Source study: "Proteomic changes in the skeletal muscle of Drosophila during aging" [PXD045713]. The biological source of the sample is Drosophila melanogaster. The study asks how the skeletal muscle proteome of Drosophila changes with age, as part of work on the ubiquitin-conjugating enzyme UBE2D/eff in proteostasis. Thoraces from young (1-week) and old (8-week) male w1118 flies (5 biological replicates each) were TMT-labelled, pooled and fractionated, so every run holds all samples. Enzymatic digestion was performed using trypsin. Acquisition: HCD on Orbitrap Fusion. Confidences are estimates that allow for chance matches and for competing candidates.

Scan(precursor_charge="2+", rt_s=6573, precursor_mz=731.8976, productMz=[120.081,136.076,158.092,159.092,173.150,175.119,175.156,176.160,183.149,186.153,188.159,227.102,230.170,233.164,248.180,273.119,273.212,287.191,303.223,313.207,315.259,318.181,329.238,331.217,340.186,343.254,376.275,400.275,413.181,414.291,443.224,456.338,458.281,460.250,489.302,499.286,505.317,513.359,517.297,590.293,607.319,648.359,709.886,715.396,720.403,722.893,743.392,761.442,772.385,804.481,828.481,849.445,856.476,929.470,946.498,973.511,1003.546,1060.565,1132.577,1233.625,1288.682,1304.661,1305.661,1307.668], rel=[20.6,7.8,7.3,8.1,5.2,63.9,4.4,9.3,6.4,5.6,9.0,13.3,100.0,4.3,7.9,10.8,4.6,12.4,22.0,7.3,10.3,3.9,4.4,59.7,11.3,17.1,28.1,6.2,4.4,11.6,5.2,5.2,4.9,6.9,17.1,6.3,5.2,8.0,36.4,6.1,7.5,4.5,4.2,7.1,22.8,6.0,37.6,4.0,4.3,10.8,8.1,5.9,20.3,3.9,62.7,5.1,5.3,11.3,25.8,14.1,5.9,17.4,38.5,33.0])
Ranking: {"[TMT6plex]-TWPEIFGLDR": "confident"}
Formula: C66[13C]4H104N15[15N]O18
Share of listed intensity explained: 66%
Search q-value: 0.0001
Order taken from the database: L8-D9
Identified fragments: 230.170: whole tag, 175.119: y1, 946.498: y8, 331.217: b1, 743.392: b4, 517.297: b2, 1132.577: y9, 720.403: y6, 303.223: a1, 120.081: immonium F, 856.476: b5, 489.302: a2, 227.102: int(PE), 340.186: int(PEI), 1060.565: b7, 273.119: y2-17, 159.092: immonium W, 828.481: a5, 607.319: y5, 158.092: y1-17, 715.396: a4, 460.250: y4, 499.286: b2-18, 590.293: y5-17, 722.893: p-18^2+, 1288.682: b9, 849.445: y7, 1003.546: b6, 443.224: y4-17, 413.181: int(WPE), 929.470: y8-17, 318.181: int(IFG)